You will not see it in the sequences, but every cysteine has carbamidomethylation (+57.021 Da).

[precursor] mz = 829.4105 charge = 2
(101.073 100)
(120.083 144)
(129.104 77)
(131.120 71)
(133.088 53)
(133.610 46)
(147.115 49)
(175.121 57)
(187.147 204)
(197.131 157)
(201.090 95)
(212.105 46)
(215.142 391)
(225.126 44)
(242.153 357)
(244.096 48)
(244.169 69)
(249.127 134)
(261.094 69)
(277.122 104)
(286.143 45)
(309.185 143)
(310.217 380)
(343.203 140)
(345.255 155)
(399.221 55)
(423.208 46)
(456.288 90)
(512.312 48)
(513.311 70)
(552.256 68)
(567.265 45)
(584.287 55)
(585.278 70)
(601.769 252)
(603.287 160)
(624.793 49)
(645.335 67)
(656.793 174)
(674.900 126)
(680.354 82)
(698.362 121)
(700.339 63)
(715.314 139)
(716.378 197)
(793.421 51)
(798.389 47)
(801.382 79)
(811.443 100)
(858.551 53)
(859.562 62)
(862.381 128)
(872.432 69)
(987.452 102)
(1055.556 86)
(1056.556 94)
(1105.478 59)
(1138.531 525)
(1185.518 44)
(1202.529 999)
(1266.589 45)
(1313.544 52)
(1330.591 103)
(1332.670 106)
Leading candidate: LTIQPNEFYEM(+15.99)TR
Posterior probability: 99%
Other contenders: n/a
PTMs: oxidation on M11
Intensity explained: 62%
Backbone bonds with an ion: 9 of 12
Neutral mass: 1656.806 Da
Residues whose order the peaks leave open: L1-T2, N6-E7, M11-T12
Ion assignments: 101.073 = imm(Q), 120.083 = imm(F), 175.121 = y1, 187.147 = a2, 197.131 = b2-H2O, 212.105 = internal PN, 215.142 = b2, 242.153 = internal IQ, 244.096 = internal NE, 249.127 = internal EF-CO, 277.122 = internal EF, 310.217 = b3-H2O, 343.203 = internal TIQ, 423.208 = y3, 456.288 = b4, 552.256 = y4, 601.769 = y9^2+, 656.793 = y10-H2O^2+, 715.314 = y5, 798.389 = y6-CH4SO, 862.381 = y6, 1105.478 = y8, 1138.531 = y9-CH4SO, 1202.529 = y9, 1266.589 = y10-CH4SO, 1330.591 = y10

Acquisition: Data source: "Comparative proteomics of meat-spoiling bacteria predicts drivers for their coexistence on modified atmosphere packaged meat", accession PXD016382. The sample: material: bacterial cells; medium: meat simulation medium; time: exponential growth phase. The peptides come from proteins digested with trypsin. Run on Q Exactive HF-X, fragmented with HCD.